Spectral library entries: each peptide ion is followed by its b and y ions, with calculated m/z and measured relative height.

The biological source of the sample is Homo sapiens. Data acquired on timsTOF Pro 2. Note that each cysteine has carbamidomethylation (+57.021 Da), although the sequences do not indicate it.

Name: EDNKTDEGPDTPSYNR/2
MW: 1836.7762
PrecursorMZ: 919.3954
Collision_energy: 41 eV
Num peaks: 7
452.23 100 y3
487.21 92 b4
636.31 95 y5
832.33 11 b7
949.44 51 y8
1250.53 96 y11
1351.58 62 y12

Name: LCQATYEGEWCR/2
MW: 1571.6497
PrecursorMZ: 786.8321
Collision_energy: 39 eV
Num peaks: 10
274.12 66 b2
473.22 59 b4
521.23 93 y3
574.27 35 b5
650.27 61 y4
707.29 94 y5
836.34 72 y6
999.40 100 y7
1100.45 57 y8
1171.48 28 y9

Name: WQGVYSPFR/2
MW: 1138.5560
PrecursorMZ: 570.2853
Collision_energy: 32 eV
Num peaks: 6
419.24 100 y3
506.27 58 y4
669.34 45 y5
825.43 71 y7
953.48 43 y8
965.45 53 b8

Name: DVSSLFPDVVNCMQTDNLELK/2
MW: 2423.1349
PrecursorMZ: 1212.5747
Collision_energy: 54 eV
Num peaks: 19
260.20 33 y2
302.13 48 b3
389.17 86 b4
389.24 98 y3
502.25 100 b5
502.32 39 y4
616.37 34 y5
649.32 80 b6
731.39 44 y6
746.37 60 b7
832.44 88 y7
960.47 69 b9
960.50 61 y8
1059.54 51 b10
1091.54 19 y9
1251.57 22 y10
1365.61 49 y11
1464.68 60 y12
1563.75 46 y13

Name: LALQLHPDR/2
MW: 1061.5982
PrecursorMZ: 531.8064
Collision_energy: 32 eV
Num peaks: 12
298.21 31 b3
387.20 50 y3
426.27 10 b4
524.26 100 y4
539.36 16 b5
637.34 76 y5
676.41 7 b6
765.40 67 y6
773.47 10 b7
878.48 36 y7
888.49 8 b8
949.52 12 y8

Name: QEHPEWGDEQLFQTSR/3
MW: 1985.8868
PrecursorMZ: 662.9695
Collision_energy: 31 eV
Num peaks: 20
319.67 34 y5++
363.20 20 y3
395.17 28 b3
490.20 19 b8++
491.26 70 y4
554.72 23 b9++
618.75 58 b10++
621.26 34 b5
638.33 100 y5
675.29 38 b11++
751.41 36 y6
807.34 23 b6
864.36 20 b7
879.47 16 y7
979.39 17 b8
1008.51 18 y8
1108.43 22 b9
1180.56 13 y10
1236.49 13 b10
1349.58 13 b11

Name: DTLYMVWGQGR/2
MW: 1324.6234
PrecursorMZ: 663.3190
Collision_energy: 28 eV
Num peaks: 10
330.17 50 b3
360.20 42 y3
417.22 77 y4
493.23 51 b4
603.30 43 y5
702.37 87 y6
723.34 38 b6
833.41 44 y7
996.47 100 y8
1109.56 34 y9

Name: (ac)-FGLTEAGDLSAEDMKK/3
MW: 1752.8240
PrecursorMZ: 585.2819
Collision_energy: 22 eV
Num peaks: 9
404.70 100 y7++
518.75 89 y9++
647.30 67 y12++
718.34 61 b7
808.39 100 y7
833.37 78 b8
921.47 4 y8
946.45 53 b9
1036.50 59 y9